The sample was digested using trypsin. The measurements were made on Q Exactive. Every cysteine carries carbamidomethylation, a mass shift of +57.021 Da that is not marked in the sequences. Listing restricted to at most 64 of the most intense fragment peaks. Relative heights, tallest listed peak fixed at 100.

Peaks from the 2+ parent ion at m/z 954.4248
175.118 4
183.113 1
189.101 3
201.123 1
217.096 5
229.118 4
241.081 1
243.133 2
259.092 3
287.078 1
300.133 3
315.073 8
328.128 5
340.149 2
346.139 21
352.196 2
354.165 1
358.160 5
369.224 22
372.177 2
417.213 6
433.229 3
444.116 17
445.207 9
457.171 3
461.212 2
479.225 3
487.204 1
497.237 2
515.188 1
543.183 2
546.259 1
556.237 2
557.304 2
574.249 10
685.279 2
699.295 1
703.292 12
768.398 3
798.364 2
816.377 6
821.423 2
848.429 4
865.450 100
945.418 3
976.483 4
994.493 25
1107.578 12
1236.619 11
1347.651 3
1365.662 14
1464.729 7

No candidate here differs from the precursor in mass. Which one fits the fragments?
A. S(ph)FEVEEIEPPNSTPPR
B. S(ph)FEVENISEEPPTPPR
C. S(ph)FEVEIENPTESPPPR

Best fit: A

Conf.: confident
Interpreted peaks: 865.450 = y8; 994.493 = y9; 369.224 = y3; 346.139 = b3-H3PO4; 444.116 = b3; 1365.662 = y12; 703.292 = b6-H3PO4; 1107.578 = y10; 1236.619 = y11; 574.249 = b5-H3PO4; 445.207 = b4-H3PO4; 315.073 = b2; 1464.729 = y13; 816.377 = b7-H3PO4; 217.096 = b2-H3PO4; 358.160 = internal-EVE; 848.429 = y8-NH3; 175.118 = y1; 976.483 = y9-H2O; 229.118 = internal-EV; 259.092 = internal-EE; 768.398 = y7; 945.418 = precursor-H2O(2+); 1347.651 = y12-H2O; 433.229 = y8(2+); 352.196 = y3-NH3; 497.237 = internal-PPNST; 543.183 = b4; 557.304 = y5; 243.133 = internal-EI; 340.149 = internal-EVE-H2O; 372.177 = internal-EEI; 201.123 = internal-EV-CO; 487.204 = internal-EVEE; 287.078 = a2; 515.188 = a4; 354.165 = internal-EEI-H2O; 241.081 = internal-EE-H2O